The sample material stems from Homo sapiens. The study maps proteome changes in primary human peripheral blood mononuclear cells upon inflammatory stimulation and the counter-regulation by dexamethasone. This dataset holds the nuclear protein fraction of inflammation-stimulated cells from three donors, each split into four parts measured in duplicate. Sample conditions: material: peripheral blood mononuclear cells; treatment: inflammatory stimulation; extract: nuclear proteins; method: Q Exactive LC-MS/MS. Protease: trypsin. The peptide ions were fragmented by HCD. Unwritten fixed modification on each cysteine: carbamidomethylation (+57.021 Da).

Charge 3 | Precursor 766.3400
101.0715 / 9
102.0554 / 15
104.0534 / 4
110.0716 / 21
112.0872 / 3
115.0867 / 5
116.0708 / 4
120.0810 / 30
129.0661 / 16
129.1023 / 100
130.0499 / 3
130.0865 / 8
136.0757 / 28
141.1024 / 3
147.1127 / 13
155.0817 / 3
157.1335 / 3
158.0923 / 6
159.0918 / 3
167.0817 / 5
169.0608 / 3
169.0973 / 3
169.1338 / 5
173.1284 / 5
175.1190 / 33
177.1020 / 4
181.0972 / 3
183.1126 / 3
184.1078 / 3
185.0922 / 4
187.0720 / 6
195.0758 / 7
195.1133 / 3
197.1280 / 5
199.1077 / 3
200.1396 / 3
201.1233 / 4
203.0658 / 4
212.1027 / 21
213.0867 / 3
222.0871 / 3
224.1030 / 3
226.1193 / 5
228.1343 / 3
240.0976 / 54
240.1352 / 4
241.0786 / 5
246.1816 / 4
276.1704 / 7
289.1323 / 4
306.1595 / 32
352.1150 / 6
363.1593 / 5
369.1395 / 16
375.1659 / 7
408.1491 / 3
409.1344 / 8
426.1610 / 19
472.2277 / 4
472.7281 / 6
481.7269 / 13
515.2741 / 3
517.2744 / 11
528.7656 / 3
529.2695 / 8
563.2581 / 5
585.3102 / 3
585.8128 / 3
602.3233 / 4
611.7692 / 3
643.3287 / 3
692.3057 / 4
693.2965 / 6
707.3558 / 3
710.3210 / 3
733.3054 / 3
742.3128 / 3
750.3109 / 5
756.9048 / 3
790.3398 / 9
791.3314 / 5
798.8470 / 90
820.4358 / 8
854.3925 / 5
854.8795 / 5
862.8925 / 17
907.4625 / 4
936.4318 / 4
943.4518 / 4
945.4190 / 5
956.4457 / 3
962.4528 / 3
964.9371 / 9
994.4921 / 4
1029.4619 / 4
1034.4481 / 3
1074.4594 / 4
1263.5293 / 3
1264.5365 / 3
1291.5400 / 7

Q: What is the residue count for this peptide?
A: It contains 18 residues.

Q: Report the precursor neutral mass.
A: 2295.998 Da; that is (m/z − 1.00728) times 3.

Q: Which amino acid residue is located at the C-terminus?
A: The residue is arginine (R).

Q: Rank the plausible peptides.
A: (pyro)-QQEGFKPNYMENREQEMR (99%)

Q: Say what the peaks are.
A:
- immonium Q, 101.0715
- immonium E, 102.0554
- immonium M, 104.0534
- immonium R-NH3, 112.0872
- immonium F, 120.0810
- immonium Y, 136.0757
- y1-NH3, 158.0923
- internal EG-H2O, 169.0608
- y1, 175.1190
- internal EG, 187.0720
- a2, 212.1027
- b2-H2O, 222.0871
- b2, 240.0976
- internal FK, 276.1704
- y2-NH3, 289.1323
- y2, 306.1595
- b3-NH3, 352.1150
- b3, 369.1395
- internal PNY, 375.1659
- b4-H2O, 408.1491
- b4-NH3, 409.1344
- b4, 426.1610
- y7^2, 481.7269
- y4, 563.2581
- y9^2, 611.7692
- y5, 692.3057
- y10^2, 693.2965
- y12-NH3^2, 790.3398
- y12^2, 798.8470
- y13^2, 862.8925
- y14^2, 936.4318
- y7-NH3, 945.4190
- y7, 962.4528
- y15^2, 964.9371
- y16^2, 1029.4619
- y8-NH3, 1074.4594